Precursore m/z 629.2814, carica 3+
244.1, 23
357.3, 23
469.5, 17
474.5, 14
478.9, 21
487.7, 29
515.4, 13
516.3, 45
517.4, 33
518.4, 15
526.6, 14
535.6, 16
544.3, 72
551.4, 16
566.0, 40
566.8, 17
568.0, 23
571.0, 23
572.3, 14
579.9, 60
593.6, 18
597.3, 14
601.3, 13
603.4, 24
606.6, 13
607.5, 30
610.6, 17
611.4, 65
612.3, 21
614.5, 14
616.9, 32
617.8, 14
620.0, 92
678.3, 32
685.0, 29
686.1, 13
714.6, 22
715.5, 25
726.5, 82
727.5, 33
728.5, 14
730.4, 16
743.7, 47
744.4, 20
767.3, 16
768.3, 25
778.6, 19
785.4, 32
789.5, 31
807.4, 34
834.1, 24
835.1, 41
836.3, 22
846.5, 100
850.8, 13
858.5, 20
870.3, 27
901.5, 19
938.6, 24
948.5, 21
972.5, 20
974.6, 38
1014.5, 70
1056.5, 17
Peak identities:
551.4,y9++
607.5,y5
678.3,y6
767.3,b7-H2O
768.3,b7-NH3
778.6,b13++
785.4,b7
807.4,y7
835.1,b14++
870.3,b15++ or y15-H2O++
938.6,y8
948.5,b8
Candidate: QAEEQQAYMEAM[Oxidation]ELAK
Reliability: 90%
Mods: oxidation on M12
Monoisotopic mass: 1884.8234 Da
Mass error: -0.5 ppm
Explained intensity: 17%
Observed mass: 1884.822 Da

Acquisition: Proteolysis was carried out with trypsin. The peptide ions were fragmented by CID; the mass spectrometer was LTQ Orbitrap Velos. The fragment scans are low resolution (about ±0.5 m/z).